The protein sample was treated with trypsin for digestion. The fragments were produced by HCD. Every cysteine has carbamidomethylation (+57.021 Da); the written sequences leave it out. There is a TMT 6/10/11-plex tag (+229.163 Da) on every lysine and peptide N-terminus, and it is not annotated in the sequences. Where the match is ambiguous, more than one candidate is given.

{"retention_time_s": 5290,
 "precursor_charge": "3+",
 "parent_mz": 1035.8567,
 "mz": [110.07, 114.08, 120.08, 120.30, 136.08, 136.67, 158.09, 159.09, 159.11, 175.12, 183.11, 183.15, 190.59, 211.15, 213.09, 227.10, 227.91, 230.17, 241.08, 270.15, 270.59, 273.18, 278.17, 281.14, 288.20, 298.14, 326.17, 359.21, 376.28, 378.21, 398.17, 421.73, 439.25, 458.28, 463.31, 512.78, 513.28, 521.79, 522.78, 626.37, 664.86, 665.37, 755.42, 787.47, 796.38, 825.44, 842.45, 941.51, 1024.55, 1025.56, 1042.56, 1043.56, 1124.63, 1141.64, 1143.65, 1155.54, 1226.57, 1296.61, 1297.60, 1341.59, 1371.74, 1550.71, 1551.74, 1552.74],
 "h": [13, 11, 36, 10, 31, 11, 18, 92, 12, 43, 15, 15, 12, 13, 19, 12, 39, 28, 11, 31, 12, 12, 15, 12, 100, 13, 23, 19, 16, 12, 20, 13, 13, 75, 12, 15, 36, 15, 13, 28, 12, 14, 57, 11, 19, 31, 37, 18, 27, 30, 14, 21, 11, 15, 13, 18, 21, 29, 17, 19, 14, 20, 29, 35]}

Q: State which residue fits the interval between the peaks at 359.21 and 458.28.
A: A residue mass of 99.07, that of valine (V), matches the observed gap of 99.07.

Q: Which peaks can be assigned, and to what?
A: y1 (175.12), y2 (288.20), y6 (796.38), b1 (359.21), b2 (458.28), b4 (626.37), b5 (755.42), b6 (842.45), b7 (941.51), b8 (1042.56), b9 (1141.64), y1-NH3 (158.09), b8-H2O (1024.55), internal PL-CO (183.15), internal PL (211.15), internal DP (213.09), internal PAE (298.14), internal IDP (326.17), immonium Y (136.08), immonium W (159.09), cleaved tag (230.17), b8-H2O 13C (1025.56)

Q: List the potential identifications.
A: EVPAESVTVWIDPLDATQEYTEDLR (99%)

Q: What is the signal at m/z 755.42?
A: The ion at m/z 755.42 is b5, corresponding to the first 5 residues (EVPAE), charge 1+.

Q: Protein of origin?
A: Golgi-resident adenosine 3',5'-bisphosphate 3'-phosphatase (BPNT2, Q9NX62), residues 163 to 187.

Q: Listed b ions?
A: b1, b2, b4, b5, b6, b7, b8 and b9.